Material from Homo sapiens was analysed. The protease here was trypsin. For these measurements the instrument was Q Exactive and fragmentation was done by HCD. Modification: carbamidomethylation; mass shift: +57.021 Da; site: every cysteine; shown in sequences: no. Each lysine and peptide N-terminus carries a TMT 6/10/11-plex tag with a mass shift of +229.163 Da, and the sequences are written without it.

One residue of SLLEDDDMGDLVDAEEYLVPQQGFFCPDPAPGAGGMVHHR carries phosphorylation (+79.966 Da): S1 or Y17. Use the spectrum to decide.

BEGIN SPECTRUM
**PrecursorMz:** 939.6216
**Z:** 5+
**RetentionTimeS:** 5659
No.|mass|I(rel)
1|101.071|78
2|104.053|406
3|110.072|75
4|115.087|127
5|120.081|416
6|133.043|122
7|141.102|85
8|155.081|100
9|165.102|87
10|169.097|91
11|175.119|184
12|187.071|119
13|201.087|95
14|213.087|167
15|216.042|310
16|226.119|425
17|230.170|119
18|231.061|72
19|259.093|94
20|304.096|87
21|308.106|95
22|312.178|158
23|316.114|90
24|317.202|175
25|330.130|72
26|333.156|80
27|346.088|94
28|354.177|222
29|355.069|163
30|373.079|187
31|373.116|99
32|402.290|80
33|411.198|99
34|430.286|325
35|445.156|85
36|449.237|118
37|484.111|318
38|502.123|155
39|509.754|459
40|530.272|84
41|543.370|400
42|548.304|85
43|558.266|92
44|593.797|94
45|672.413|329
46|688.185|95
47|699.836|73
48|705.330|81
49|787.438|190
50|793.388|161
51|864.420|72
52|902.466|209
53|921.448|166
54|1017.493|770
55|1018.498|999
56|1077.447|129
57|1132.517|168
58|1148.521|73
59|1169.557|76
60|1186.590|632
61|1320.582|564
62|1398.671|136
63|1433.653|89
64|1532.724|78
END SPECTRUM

The observation of b3 at 543.370, b7 at 1017.493 and b10 at 1320.582 is consistent with Y17 and inconsistent with S1. Result: site Y17, SLLEDDDMGDLVDAEEY(+79.97)LVPQQGFFCPDPAPGAGGMVHHR.

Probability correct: 0.99
Fragment ions: 175.119: y1 | 312.178: y2 | 449.237: y3 | 548.304: y4 | 793.388: y7 | 864.420: y8 | 921.448: y9 | 1018.498: y10 | 509.754: y10 2+ | 1186.590: y12 | 593.797: y12 2+ | 1398.671: y14 | 699.836: y14 2+ | 317.202: b1 | 430.286: b2 | 543.370: b3 | 672.413: b4 | 787.438: b5 | 902.466: b6 | 1017.493: b7 | 1320.582: b10 | 1532.724: b12 | 1169.557: y12-NH3 | 402.290: a2 | 141.102: int(PA-CO) | 155.081: int(PG) | 169.097: int(PA) | 187.071: int(DA) | 201.087: int(AE) | 213.087: int(PD) | 226.119: int(PQ) | 231.061: int(DD) | 259.093: int(EE) | 304.096: int(DMG) | 308.106: int(FC) | 316.114: int(DAE) | 330.130: int(AEE) | 333.156: int(QGF) | 346.088: int(DDD) | 354.177: int(PQQ) | 355.069: int(EY(+79.97)-H2O) | 373.079: int(EY(+79.97)) | 373.116: int(CPD) | 411.198: int(PQQG) | 445.156: int(DAEE) | 484.111: int(EEY(+79.97)-H2O) | 502.123: int(EEY(+79.97)) | 558.266: int(PQQGF) | 101.071: imm(Q) | 104.053: imm(M) | 110.072: imm(H) | 120.081: imm(F) | 133.043: imm(C(cam)) | 216.042: imm(Y(ph)) | 230.170: intact tag